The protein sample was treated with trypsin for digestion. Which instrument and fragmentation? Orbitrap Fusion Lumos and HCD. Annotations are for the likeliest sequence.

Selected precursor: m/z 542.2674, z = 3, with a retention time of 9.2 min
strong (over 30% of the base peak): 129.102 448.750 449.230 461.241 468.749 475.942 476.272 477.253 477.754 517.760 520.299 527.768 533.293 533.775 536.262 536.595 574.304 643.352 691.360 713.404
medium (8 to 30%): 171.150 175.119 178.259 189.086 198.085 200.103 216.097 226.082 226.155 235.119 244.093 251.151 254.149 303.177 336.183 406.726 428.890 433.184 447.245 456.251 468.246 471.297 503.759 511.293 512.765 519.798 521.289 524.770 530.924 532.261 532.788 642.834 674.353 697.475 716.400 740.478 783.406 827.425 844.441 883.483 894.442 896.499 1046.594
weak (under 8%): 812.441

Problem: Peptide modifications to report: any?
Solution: No reportable modification.

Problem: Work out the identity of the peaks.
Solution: 175.119 (y1) | 216.097 (a2) | 226.082 (b2-H2O) | 244.093 (b2) | 336.183 (y5++) | 428.890 (y10+++) | 449.230 (y7++) | 461.241 (y11+++) | 517.760 (y8++) | 536.262 (p-H2O+++) | 536.595 (p-NH3+++) | 574.304 (y9++) | 642.834 (y10++) | 691.360 (y11++)

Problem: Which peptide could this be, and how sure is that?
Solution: QDPHLHPENPERR - high